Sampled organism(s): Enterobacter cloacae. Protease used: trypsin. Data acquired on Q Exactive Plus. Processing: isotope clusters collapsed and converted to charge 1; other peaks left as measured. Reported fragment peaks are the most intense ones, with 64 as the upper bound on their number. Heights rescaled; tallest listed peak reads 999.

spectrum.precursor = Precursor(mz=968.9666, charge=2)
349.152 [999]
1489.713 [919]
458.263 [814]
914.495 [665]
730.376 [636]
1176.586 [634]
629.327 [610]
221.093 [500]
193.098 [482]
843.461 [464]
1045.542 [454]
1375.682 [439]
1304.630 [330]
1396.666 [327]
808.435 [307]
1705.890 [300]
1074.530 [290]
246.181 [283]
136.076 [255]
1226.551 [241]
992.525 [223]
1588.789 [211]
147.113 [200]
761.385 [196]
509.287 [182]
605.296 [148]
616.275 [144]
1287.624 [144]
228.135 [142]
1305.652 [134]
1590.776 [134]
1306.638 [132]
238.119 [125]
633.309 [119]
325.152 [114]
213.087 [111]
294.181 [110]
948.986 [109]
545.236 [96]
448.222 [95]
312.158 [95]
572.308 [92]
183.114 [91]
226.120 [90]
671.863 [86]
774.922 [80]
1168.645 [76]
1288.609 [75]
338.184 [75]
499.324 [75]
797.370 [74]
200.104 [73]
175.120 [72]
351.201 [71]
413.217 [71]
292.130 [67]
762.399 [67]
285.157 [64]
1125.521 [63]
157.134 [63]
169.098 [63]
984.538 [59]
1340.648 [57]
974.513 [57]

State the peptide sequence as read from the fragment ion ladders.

The neutral mass of the precursor (m/z 968.9666, 2+) is 1935.919 Da.

y ions read from the C-terminal end; the starting point is water plus a proton (19.018):
y1 147.113: +128.095 = K
y2 246.181: +99.068 = V
y4 458.263: +212.082 = tentatively D + P, order unknown
y5 572.308: +114.045 = N
y6 629.327: +57.019 = G
y7 730.376: +101.049 = T
y8 843.461: +113.085 = L/I
y9 914.495: +71.034 = A
y10 1045.542: +131.047 = M
y11 1176.586: +131.044 = M
y12 1304.630: +128.044 = Q
y13 1375.682: +71.052 = A
y14 1489.713: +114.031 = N
y15 1588.789: +99.076 = V
Last y ion to whole peptide (MH+): 348.14 = a stretch that the mass alone does not identify

b series | from N-terminus | start H+ (1.007):
b2 221.093: +220.086 = tentatively G + Y, order unknown
b3 349.152: +128.059 = Q
b4 448.222: +99.070 = V
b6 633.309: +185.087 = tentatively A + N, or G + Q, order unknown

Combined: [220.086]QVNAQMMALTGN[212.082]VK. These steps give only the mass of each gap. Each L may be isoleucine.

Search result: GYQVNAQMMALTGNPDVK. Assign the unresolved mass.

220.086: GY, 220.085 by calculation
212.082: PD, 212.080 by calculation
Peptide mass: 1935.918 Da (calculated).

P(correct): 99%
Fragment assignments: b3 = 349.152 | y14 = 1489.713 | y4 = 458.263 | y9 = 914.495 | y7 = 730.376 | y11 = 1176.586 | y6 = 629.327 | b2 = 221.093 | a2 = 193.098 | y8 = 843.461 | y10 = 1045.542 | y13 = 1375.682 | y12 = 1304.630 | y2 = 246.181 | imm(Y) = 136.076 | y15 = 1588.789 | y1 = 147.113 | b6-NH3 = 616.275 | y12-NH3 = 1287.624 | int QV = 228.135 | y12 13C = 1305.652 | y12 13C2 = 1306.638 | b6 = 633.309 | int PD = 213.087 | b5-NH3 = 545.236 | b4 = 448.222 | int PDV = 312.158 | y5 = 572.308 | y12-NH3 13C = 1288.609 | int AQ = 200.104 | int QVNA = 413.217 | int YQ = 292.130 | int VNA = 285.157